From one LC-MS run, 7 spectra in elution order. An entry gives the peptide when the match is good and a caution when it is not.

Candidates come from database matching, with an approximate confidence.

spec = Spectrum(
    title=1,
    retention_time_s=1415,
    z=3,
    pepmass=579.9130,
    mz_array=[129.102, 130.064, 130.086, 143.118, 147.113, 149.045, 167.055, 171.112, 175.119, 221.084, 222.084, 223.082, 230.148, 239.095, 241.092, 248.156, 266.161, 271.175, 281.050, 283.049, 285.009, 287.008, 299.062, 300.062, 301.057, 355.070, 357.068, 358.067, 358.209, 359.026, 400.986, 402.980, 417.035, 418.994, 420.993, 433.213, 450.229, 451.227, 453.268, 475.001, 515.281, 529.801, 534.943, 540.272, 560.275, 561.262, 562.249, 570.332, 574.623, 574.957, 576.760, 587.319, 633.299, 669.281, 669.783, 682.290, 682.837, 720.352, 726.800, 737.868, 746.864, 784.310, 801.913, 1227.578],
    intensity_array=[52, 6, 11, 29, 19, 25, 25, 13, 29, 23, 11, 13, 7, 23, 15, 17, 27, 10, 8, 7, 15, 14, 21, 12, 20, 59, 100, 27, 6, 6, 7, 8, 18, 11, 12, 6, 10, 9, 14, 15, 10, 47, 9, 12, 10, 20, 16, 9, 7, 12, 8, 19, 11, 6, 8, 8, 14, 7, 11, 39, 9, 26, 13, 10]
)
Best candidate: GLDN(deam)NYC(cam)RNPDNER
Certainty: 25%
Other candidates: GLDNNYC(cam)RN(deam)PDNER (20%); GLDNN(deam)YC(cam)RNPDNER (15%); GLDNNYC(cam)RNPDN(deam)ER (5%); other (35%)
Localization is not certain.
Measured neutral mass: 1736.717 Da
Fragment annotation for the leading candidate: 175.119 y1, 669.281 y10^2, 726.800 y11^2, 784.310 y12^2, 171.112 b2, 143.118 a2, 669.783 y10^2 isotope

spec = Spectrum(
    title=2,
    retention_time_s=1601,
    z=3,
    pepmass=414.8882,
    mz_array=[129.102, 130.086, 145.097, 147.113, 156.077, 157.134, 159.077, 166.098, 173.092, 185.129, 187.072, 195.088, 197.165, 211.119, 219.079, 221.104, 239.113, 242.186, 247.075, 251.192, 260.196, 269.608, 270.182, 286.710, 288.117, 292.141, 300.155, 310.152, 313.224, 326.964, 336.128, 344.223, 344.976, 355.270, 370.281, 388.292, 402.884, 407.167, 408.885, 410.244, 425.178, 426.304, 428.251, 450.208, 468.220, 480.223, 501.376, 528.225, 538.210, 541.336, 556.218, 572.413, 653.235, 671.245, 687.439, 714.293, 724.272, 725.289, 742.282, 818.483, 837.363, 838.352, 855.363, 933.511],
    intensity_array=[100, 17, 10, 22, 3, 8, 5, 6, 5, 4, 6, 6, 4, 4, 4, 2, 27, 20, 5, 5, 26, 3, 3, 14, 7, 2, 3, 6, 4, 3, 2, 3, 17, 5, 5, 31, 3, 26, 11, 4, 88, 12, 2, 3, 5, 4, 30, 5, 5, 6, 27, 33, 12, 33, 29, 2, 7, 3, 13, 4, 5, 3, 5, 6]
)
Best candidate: HTADMDALK(me)VK
Certainty: 35%
Other candidates: other (65%)
Measured neutral mass: 1241.643 Da
Fragment annotation: 147.113 y1, 388.292 y3, 501.376 y4, 251.192 y4^2, 572.413 y5, 286.710 y5^2, 687.439 y6, 344.223 y6^2, 818.483 y7, 933.511 y8, 239.113 b2, 310.152 b3, 425.178 b4, 556.218 b5, 671.245 b6, 336.128 b6^2, 742.282 b7, 855.363 b8, 129.102 y1-H2O, 130.086 y1-NH3, 370.281 y3-H2O, 221.104 b2-H2O, 292.141 b3-H2O, 407.167 b4-H2O, 538.210 b5-H2O, 269.608 b5-H2O^2, 653.235 b6-H2O, 724.272 b7-H2O, 837.363 b8-H2O, 211.119 a2, 528.225 a5, 408.885 precursor-H2O^3, 145.097 TA-CO internal, 157.134 AL-CO internal, 159.077 AD-CO internal, 173.092 TA internal, 185.129 AL internal, 187.072 AD internal, 219.079 DM-CO internal, 242.186 K(me)V internal, 247.075 DM internal, 288.117 TAD internal, 300.155 DAL internal, 355.270 LK(me)V internal, 426.304 ALK(me)V internal

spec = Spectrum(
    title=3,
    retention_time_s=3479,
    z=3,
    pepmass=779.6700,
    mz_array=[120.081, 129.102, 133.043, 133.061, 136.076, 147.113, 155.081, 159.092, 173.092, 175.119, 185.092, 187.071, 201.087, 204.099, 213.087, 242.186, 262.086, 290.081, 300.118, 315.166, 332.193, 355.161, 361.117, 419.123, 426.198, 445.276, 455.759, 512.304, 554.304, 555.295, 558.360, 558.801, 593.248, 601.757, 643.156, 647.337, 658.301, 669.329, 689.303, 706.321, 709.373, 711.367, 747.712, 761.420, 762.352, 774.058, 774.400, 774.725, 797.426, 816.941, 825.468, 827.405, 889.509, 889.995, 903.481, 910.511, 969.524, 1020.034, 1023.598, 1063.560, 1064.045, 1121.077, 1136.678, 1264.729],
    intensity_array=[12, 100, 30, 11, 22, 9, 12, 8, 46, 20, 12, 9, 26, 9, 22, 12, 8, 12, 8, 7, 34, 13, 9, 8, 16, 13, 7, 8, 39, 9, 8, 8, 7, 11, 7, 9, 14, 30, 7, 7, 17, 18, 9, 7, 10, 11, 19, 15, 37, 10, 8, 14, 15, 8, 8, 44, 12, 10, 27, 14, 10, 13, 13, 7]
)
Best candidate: AEC(cam)EEYC(cam)GVVKDDAELLKAN, carrying an aluminium ion in place of three protons (+23.958 Da) at an undetermined site
Certainty: 40%
Other candidates: other (60%)
Measured neutral mass: 2335.988 Da
Fragment annotation: 133.061 y1, 204.099 y2, 332.193 y3, 445.276 y4, 558.360 y5, 558.801 y10^2, 201.087 b2, 361.117 b3, 643.156 b5, 187.071 y2-NH3, 315.166 y3-NH3, 173.092 a2, 133.043 immonium C(cam), 136.076 immonium Y

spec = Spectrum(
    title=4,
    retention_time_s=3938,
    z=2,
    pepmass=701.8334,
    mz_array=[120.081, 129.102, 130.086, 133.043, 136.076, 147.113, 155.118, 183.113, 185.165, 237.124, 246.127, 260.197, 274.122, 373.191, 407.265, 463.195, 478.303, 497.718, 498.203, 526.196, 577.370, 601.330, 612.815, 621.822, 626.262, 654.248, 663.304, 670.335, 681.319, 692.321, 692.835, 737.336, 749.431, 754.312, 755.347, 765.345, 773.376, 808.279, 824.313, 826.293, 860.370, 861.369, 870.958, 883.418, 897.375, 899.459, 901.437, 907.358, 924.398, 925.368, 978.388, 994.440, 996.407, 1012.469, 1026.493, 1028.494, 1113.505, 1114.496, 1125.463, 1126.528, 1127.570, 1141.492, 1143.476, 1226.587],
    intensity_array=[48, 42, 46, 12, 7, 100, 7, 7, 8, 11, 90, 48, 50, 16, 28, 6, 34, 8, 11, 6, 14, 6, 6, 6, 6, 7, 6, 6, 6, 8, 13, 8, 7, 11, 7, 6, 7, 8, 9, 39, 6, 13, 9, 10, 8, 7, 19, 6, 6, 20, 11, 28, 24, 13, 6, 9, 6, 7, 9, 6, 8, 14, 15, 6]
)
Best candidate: C(cam)LVEGAGDVAFIK, carrying an aluminium ion in place of three protons (+23.958 Da) at an undetermined site
Certainty: 90%
Measured neutral mass: 1401.652 Da
Fragment annotation: 147.113 y1, 260.197 y2, 407.265 y3, 478.303 y4, 577.370 y5, 621.822 y12^2, 274.122 b2, 373.191 b3, 526.196 b4, 654.248 b6, 826.293 b8, 925.368 b9, 996.407 b10, 1143.476 b11, 129.102 y1-H2O, 130.086 y1-NH3, 1012.469 y10-H2O, 612.815 y12-H2O^2, 808.279 b8-H2O, 907.358 b9-H2O, 978.388 b10-H2O, 1125.463 b11-H2O, 133.043 a1, 246.127 a2, 897.375 a9, 692.835 precursor-H2O^2, 120.081 immonium F

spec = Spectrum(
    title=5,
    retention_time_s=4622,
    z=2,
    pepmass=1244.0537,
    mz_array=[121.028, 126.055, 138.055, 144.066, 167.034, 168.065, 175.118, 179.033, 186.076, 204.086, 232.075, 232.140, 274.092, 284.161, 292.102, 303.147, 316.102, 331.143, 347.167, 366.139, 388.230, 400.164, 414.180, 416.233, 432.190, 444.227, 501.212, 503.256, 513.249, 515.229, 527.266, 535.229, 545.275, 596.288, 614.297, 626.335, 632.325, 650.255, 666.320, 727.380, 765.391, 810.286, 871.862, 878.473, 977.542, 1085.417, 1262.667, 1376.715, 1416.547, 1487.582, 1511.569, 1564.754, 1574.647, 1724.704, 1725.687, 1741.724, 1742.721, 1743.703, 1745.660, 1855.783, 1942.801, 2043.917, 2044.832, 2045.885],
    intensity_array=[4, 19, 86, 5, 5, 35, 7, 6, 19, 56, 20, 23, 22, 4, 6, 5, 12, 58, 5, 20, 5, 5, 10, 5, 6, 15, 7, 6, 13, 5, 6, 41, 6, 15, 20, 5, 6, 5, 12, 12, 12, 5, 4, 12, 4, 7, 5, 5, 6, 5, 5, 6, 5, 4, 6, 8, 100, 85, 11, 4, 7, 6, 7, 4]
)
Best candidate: C(cam)AVITSIPASATTEFQC(cam)N(deam)GMDGR
Certainty: 99%
Modifications: carbamidomethylation on C1, carbamidomethylation on C17 and deamidation on N18
Mass error: +2.1 ppm
Bonds covered: 15 of 22
Measured neutral mass: 2486.093 Da
Fragment annotation: 175.118 y1, 232.140 y2, 347.167 y3, 535.229 y5, 650.255 y6, 810.286 y7, 1085.417 y9, 1416.547 y12, 1487.582 y13, 1742.721 y16, 871.862 y16^2, 1855.783 y17, 1942.801 y18, 232.075 b2, 331.143 b3, 444.227 b4, 545.275 b5, 1724.704 y16-H2O, 1725.687 y16-NH3, 527.266 b5-H2O, 614.297 b6-H2O, 727.380 b7-H2O, 303.147 a3, 416.233 a4

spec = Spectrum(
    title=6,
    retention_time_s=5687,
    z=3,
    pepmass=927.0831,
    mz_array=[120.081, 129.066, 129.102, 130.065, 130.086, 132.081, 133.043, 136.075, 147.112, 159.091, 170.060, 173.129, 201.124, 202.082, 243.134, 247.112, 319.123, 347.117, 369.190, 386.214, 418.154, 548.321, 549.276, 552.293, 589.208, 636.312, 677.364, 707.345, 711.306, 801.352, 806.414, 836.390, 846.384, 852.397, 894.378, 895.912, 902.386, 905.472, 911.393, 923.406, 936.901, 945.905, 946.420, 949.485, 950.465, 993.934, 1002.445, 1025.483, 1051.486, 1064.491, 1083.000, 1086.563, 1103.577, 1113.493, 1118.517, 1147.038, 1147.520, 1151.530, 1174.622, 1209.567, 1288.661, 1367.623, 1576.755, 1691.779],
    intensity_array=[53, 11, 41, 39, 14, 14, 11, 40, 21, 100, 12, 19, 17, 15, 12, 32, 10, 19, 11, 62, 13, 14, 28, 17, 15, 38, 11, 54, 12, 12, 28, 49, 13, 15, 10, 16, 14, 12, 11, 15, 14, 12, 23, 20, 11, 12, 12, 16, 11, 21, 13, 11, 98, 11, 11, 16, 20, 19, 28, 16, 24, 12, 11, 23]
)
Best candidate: QFLEGPLYDSN(deam)FDTSDLEASYPGGR
Certainty: 65%
Other candidates: Q(deam)FLEGPLYDSNFDTSDLEASYPGGR (15%); other (20%)
Localization is not certain.
Measured neutral mass: 2778.227 Da
Fragment annotation for the leading candidate: 386.214 y4, 549.276 y5, 636.312 y6, 707.345 y7, 836.390 y8, 949.485 y9, 1064.491 y10, 1151.530 y11, 1367.623 y13, 369.190 y4-NH3, 120.081 immonium F, 136.075 immonium Y

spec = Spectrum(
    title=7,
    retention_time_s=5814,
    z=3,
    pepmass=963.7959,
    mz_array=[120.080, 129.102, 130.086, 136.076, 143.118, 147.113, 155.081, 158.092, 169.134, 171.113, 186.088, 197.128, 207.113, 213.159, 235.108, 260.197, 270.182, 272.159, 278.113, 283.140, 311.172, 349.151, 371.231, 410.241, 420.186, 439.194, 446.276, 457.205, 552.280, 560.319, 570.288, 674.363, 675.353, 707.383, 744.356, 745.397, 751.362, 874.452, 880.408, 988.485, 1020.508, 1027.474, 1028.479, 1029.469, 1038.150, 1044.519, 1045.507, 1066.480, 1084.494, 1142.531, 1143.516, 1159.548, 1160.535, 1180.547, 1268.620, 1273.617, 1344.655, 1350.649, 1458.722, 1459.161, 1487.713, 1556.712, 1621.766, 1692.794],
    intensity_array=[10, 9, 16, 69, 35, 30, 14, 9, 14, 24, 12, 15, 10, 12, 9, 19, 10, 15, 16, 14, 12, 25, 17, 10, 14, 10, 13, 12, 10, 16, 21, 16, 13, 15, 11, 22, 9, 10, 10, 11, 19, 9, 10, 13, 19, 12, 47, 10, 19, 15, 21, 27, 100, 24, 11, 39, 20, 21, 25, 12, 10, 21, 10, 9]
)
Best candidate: ATQSSLYEFGIAYNAIDGNQ(deam)ANNWIK
Certainty: 90%
Other candidates: ATQSSLYEFGIAYNAIDGN(deam)QANNWIK (5%)
Localization is not certain.
Modifications: deamidation on Q20
Mass error: +1.4 ppm
Bonds covered: 17 of 25
Measured neutral mass: 2888.366 Da
Fragment annotation for the leading candidate: 147.113 y1, 260.197 y2, 446.276 y3, 560.319 y4, 674.363 y5, 745.397 y6, 988.485 y8, 1045.507 y9, 1160.535 y10, 1273.617 y11, 1344.655 y12, 1621.766 y14, 1692.794 y15, 751.362 b7, 880.408 b8, 1027.474 b9, 1084.494 b10, 1268.620 b12, 129.102 y1-H2O, 130.086 y1-NH3, 1028.479 y9-NH3, 1142.531 y10-H2O, 1143.516 y10-NH3, 155.081 b2-H2O, 283.140 b3-H2O, 457.205 b5-H2O, 570.288 b6-H2O, 1066.480 b10-H2O, 1180.547 b11-NH3, 143.118 GI-CO internal, 158.092 NA-CO internal, 171.113 GI internal, 186.088 NA internal, 207.113 AY-CO internal, 235.108 AY internal, 278.113 YN internal, 349.151 AYN internal, 420.186 AYNA internal, 120.080 immonium F, 136.076 immonium Y

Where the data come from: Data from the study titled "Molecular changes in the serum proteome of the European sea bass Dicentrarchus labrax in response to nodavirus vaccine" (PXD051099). The sample was prepared from Dicentrarchus labrax. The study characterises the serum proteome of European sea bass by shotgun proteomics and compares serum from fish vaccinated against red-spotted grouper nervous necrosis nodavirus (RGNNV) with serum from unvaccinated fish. Sample details: material: blood serum. The digest was prepared with trypsin. Mass spectrometer: Orbitrap Exploris 480.